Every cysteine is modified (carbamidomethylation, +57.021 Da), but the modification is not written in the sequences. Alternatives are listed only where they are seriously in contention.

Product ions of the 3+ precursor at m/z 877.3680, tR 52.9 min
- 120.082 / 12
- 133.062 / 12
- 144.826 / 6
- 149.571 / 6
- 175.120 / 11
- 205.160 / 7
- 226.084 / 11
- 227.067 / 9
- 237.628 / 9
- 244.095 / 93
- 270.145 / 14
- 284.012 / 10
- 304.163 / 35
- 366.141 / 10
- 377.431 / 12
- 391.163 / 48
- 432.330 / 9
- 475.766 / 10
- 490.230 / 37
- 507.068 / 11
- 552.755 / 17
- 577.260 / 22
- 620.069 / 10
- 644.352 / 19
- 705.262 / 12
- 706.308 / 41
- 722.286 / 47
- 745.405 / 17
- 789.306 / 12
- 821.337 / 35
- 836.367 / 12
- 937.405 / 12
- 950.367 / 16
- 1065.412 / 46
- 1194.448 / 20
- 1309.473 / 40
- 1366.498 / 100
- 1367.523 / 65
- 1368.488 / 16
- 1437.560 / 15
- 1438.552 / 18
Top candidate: DQFMEAITVSAAGDEDEDESGEER [0.99]
Calculated monoisotopic mass: 2629.0610 Da | Share of listed intensity explained: 67% | Protein's organism: Homo sapiens | Neutral mass: 2629.082 Da
Assignments:
- 175.120: y1+
- 304.163: y2+
- 490.230: y4+
- 577.260: y5+
- 706.308: y6+
- 821.337: y7+
- 950.367: y8+
- 1065.412: y9+
- 1194.448: y10+
- 1309.473: y11+
- 1366.498: y12+
- 244.095: b2+
- 391.163: b3+
- 722.286: b6+
- 789.306: y15-H2O++
- 226.084: b2-H2O+
- 227.067: b2-NH3+
- 705.262: b6-NH3+
- 120.082: immonium F

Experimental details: Sample from Homo sapiens. Enzymatic digestion was performed using trypsin. The experiment used HCD for fragmentation.